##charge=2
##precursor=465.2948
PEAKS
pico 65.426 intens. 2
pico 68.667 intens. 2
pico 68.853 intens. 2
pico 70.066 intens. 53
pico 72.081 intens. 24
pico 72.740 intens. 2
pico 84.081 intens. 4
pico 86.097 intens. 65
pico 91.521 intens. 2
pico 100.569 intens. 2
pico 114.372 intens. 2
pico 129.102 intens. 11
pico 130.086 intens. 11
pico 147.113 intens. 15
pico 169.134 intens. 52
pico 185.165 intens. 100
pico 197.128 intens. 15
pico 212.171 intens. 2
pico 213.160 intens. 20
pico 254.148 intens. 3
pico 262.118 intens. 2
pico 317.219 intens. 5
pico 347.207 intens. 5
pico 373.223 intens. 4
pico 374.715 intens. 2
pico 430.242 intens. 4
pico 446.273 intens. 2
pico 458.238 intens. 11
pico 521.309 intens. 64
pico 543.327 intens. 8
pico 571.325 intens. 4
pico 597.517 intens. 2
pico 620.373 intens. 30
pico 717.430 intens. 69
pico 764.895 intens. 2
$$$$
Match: LVPVGFGIK
Confidence in the match: confident
Chemical formula: C46H76N10O10; Error: +0.5 ppm; Cleavages seen: 5 of 8; Protein: Elongation factor 1-beta (BJF96_g4821, A0A2J8CWZ0); Taxon: Verticillium dahliae; Neutral mass: 928.575 Da; Residues whose order the peaks leave open: L1-V2, G5-F6, G7-I8
Matched peaks:
- immonium P, 70.066
- immonium V, 72.081
- immonium K-17, 84.081
- immonium L/I, 86.097
- y1-18, 129.102
- y1-17, 130.086
- y1, 147.113
- internal VP-28, 169.134
- a2, 185.165
- internal VP, 197.128
- b2, 213.160
- internal PVG, 254.148
- internal GFG, 262.118
- y3, 317.219
- y4-18, 446.273
- internal PVGFG, 458.238
- y5, 521.309
- internal PVGFGI, 571.325
- y6, 620.373
- y7, 717.430

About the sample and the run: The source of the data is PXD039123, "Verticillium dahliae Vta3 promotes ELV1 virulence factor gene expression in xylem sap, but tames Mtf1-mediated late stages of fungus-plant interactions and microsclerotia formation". Derived from Verticillium dahliae JR2. Sample details: strain: JR2; material: mycelium; medium: potato dextrose medium; time: 5 days growth; extract: GFP-Trap pull-down eluate. The protein sample was treated with trypsin for digestion. Which instrument? Q Exactive HF. Note that fragments of known charge are reported as if singly charged.